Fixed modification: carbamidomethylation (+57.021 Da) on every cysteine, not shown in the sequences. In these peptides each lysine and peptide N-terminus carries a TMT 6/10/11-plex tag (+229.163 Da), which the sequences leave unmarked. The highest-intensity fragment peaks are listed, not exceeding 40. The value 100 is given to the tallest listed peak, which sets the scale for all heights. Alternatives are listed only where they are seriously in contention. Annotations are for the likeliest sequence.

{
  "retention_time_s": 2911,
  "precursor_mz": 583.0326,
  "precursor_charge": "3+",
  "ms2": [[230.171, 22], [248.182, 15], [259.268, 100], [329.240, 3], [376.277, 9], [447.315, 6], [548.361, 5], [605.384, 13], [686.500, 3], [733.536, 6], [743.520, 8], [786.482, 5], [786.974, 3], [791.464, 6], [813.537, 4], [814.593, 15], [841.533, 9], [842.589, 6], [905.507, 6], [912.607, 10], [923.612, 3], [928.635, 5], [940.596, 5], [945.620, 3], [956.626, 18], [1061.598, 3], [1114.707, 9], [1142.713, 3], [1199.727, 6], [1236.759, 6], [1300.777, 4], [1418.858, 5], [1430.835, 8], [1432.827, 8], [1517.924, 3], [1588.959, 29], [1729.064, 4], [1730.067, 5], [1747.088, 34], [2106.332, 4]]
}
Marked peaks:
376.28	y1
447.32	y2
548.36	y3
605.38	y4
791.46	y5
905.51	y6
1061.60	y8
1418.86	y9
329.24	b1
686.50	b2
743.52	b3
842.59	b4
956.63	b5
1142.71	b6
1199.73	b7
1300.78	b8
814.59	a4
928.64	a5
1747.09	parent
230.17	tag ion
Suggested sequence: VKGVNWGTAK 99%
Chemical formula: C72[13C]12H138N17[15N]3O19
Precursor mass error: -0.1 ppm
Explained intensity: 43%
Bond coverage: 9 of 9
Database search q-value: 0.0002
Neutral mass: 1746.076 Da

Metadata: Species of origin: Bacillus subtilis PY79. The sample: strain: PY79; material: mature spores; extract: high pH reversed-phase peptide fraction; fraction: 8. Protein cleavage by trypsin. Instrument of acquisition: Orbitrap Fusion.